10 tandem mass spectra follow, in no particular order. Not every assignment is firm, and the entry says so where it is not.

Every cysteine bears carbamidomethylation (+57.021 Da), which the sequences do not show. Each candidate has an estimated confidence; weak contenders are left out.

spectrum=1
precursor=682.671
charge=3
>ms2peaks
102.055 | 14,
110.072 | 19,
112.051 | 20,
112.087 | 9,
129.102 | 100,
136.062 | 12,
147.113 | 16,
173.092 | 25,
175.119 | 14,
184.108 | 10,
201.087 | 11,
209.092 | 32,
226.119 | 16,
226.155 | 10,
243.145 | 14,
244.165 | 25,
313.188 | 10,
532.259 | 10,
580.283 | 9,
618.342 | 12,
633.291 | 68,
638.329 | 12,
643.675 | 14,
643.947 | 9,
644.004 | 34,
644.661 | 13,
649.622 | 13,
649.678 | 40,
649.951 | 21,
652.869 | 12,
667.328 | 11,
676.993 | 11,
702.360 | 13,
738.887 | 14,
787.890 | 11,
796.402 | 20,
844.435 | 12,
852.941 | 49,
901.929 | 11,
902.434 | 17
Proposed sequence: none found

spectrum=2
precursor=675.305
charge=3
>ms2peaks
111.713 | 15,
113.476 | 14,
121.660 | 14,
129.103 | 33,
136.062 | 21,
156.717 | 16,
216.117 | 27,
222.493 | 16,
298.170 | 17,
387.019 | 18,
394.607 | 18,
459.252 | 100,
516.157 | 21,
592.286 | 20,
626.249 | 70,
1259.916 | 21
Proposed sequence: unknown

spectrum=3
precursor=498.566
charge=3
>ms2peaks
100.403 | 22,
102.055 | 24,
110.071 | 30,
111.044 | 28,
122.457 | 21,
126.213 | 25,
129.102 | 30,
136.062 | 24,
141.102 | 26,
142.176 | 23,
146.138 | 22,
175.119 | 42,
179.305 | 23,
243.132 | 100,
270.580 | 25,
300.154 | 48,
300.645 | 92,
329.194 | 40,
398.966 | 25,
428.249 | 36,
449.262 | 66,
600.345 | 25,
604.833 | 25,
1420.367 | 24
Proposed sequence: no confident match

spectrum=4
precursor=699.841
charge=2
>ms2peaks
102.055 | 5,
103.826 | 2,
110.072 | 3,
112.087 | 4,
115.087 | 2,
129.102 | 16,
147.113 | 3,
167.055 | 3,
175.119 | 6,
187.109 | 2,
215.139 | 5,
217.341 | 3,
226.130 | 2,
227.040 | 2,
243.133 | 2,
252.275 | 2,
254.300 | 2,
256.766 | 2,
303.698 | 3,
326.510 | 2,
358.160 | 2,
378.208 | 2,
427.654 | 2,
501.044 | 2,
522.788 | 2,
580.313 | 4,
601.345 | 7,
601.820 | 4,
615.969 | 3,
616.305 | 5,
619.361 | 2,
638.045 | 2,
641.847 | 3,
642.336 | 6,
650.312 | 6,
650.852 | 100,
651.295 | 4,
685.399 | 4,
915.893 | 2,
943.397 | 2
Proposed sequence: not identified

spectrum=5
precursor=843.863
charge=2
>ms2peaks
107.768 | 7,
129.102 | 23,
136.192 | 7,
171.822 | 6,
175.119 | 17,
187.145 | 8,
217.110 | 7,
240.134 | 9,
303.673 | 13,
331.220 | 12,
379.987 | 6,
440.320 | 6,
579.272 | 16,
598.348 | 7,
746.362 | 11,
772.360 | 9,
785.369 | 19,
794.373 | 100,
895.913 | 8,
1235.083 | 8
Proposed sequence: no confident match

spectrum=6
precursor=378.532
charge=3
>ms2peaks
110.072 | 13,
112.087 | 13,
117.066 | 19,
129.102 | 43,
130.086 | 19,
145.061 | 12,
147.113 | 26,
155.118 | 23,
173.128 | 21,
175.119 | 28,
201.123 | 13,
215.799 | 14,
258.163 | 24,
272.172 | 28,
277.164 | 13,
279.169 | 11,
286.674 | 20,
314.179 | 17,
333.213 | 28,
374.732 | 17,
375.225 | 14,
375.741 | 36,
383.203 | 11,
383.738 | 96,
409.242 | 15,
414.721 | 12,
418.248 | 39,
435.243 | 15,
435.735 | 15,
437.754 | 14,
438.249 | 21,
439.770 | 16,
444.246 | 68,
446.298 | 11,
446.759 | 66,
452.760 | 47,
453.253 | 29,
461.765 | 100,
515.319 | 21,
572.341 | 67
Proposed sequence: none found

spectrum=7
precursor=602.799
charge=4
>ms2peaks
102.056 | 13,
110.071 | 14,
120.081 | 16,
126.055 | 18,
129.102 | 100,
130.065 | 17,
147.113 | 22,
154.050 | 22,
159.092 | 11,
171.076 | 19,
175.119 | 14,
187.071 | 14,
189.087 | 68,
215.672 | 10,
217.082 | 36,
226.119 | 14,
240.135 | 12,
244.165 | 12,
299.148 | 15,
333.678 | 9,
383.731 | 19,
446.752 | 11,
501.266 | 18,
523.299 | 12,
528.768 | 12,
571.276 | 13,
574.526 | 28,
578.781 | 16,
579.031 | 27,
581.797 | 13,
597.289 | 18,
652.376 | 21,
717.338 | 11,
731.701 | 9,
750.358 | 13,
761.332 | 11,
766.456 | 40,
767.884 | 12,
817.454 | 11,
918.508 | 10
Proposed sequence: unassigned

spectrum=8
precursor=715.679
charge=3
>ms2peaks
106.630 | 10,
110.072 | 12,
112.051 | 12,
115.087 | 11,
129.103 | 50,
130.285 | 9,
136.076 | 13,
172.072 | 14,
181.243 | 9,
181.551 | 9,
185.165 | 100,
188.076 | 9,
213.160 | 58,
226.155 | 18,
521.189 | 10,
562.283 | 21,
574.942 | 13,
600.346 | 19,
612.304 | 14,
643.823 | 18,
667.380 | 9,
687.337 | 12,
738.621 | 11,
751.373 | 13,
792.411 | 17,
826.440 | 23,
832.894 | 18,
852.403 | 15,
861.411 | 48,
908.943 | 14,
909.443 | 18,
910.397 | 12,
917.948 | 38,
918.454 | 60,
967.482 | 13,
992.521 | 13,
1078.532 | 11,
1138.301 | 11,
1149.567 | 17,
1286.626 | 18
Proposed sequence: IVIGYQSHADTATKS[Phospho]GSTTK, 0.30; or IVIGYQSHADTATKSGS[Phospho]TTK, 0.30; or IVIGYQSHADTATKSGSTT[Phospho]K, 0.15; or IVIGYQSHADTATKSGST[Phospho]TK, 0.15
Interpreted peaks (top candidate):
- imm H, 110.072
- y1-H2O+, 129.103
- imm Y, 136.076
- a2+, 185.165
- b2+, 213.160
- y6-H3PO4+, 562.283
- y13-H3PO4++, 643.823
- y14-H3PO4++, 687.337
- y15-H3PO4++, 751.373
- y16-H3PO4++, 832.894
- y17-H3PO4++, 861.411
- y17++, 910.397
- y18-H3PO4++, 917.948
- y18-H3PO4++ isotope, 918.454
- y19-H3PO4++, 967.482
- y11-H3PO4+, 1078.532
- y12-H3PO4+, 1149.567
- y13-H3PO4+, 1286.626

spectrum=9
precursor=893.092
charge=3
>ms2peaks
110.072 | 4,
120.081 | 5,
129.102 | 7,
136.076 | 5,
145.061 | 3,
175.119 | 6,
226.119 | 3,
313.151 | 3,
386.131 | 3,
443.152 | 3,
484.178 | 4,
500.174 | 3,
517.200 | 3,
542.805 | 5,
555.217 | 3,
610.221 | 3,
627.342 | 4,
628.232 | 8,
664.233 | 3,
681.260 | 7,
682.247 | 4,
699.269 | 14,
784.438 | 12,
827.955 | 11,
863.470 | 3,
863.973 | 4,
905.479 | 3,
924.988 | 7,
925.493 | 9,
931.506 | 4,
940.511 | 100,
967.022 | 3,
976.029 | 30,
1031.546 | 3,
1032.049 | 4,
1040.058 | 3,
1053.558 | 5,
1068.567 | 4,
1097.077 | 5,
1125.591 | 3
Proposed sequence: no peptide assigned

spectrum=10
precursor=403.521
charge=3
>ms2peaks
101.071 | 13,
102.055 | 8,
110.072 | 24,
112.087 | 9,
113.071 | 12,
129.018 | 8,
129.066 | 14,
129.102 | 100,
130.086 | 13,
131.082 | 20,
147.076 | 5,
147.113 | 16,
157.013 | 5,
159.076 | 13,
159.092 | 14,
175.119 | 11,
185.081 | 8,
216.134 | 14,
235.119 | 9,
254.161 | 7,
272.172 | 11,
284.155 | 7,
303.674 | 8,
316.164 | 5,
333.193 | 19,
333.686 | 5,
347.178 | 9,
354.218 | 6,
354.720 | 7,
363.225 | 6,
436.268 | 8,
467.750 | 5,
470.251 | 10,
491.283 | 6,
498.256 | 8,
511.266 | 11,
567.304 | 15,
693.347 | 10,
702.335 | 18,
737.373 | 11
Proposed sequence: ASSKTS[Phospho]PHWK, 0.65; or ASSKT[Phospho]SPHWK, 0.25; or ASS[Phospho]KTSPHWK, 0.05
Interpreted peaks (top candidate):
- imm H, 110.072
- y1-H2O+, 129.102
- y1-NH3+, 130.086
- a2+, 131.082
- y1+, 147.113
- b2+, 159.076
- imm W, 159.092
- y4++, 284.155
- y2-NH3+, 316.164
- y2+, 333.193
- y3+, 470.251
- y4+, 567.304
- y6-H3PO4+, 737.373

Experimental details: Species: Homo sapiens. Source instrument: Q Exactive HF.